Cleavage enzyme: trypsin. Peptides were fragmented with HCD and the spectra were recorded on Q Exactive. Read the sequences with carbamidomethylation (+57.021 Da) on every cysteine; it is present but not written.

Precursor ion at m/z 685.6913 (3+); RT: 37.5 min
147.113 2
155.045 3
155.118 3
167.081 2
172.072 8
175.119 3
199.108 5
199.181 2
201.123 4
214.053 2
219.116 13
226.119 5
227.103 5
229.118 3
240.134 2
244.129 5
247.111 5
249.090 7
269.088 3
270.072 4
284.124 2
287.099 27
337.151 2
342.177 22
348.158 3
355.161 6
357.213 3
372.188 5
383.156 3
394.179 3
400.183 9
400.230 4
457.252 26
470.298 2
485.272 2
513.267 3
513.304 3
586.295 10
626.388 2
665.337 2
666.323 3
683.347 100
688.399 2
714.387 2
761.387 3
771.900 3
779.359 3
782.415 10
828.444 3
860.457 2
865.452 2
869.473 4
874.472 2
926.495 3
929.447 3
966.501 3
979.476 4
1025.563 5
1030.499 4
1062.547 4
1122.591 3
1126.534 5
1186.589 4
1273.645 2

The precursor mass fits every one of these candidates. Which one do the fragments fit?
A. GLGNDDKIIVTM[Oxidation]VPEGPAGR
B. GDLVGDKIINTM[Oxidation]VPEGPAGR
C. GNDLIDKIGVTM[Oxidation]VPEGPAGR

Answer: C

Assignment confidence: secure, 99%
Peak annotations: {"b2-NH3": 155.045, "b2": 172.072, "y1": 175.119, "internal PE-CO": 199.108, "internal VT": 201.123, "internal M[Oxidation]V-CO": 219.116, "internal GPA": 226.119, "internal PE": 227.103, "internal DL": 229.118, "internal DK": 244.129, "internal M[Oxidation]V": 247.111, "internal TM[Oxidation]": 249.090, "b3-H2O": 269.088, "b3-NH3": 270.072, "internal PEG": 284.124, "b3": 287.099, "y7(2+)": 342.177, "internal VTM[Oxidation]": 348.158, "internal EGPA": 355.161, "internal IDK": 357.213, "a4": 372.188, "b4-NH3": 383.156, "b4": 400.183, "y4": 400.230, "y5": 457.252, "internal LIDK": 470.298, "a5": 485.272, "b5": 513.267, "y6": 586.295, "y7-H2O": 665.337, "y7-NH3": 666.323, "y7": 683.347, "y14(2+)": 714.387, "y15(2+)": 771.900, "y8": 782.415, "y16(2+)": 828.444, "y9-CH4SO": 865.452, "b8": 869.473, "b9": 926.495, "y9": 929.447, "y10-CH4SO": 966.501, "b10": 1025.563, "y10": 1030.499, "y12-CH4SO": 1122.591, "y12": 1186.589, "b12": 1273.645}